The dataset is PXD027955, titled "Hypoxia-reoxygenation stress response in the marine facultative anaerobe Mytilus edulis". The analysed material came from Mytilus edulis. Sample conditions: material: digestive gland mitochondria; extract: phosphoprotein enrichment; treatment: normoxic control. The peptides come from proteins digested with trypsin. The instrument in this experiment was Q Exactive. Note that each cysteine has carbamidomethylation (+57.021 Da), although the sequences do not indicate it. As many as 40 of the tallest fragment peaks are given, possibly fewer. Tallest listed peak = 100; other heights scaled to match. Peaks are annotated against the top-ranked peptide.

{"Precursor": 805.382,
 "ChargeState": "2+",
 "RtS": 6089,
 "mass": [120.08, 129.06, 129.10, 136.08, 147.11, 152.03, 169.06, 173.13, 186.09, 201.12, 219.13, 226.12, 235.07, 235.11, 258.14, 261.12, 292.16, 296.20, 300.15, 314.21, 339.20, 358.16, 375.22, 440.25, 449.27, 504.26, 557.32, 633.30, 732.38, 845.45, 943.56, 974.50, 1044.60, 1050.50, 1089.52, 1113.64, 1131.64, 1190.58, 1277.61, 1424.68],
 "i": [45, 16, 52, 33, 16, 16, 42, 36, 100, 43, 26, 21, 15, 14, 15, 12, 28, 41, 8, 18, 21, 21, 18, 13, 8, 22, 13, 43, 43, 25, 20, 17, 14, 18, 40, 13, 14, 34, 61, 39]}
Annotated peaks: imm(F) 120.08; y1-H2O 129.10; y1 147.11; b2-NH3 169.06; b2 186.09; int(FS) 235.11; y2-H2O 258.14; int(DEL) 358.16; y3 375.22; y4 504.26; y5 633.30; y6 732.38; y7 845.45; y8 974.50; y9 1089.52; y10 1190.58; y11 1277.61; y12 1424.68
Peptide matches:
1. GQFSTDELVEEVEK (prob. 99%)
Modifications: none
Formula: C69H108N16O28
Monoisotopic mass: 1608.7519 Da
Explained intensity: 59%
Bond coverage: 11 of 13
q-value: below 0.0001
From protein: Clathrin heavy chain (MEDL_5852, A0A8S3Q3R5)
Location: 844-857
Neutral mass: 1608.749 Da
Order not shown by the fragments: G1-Q2, V12-E13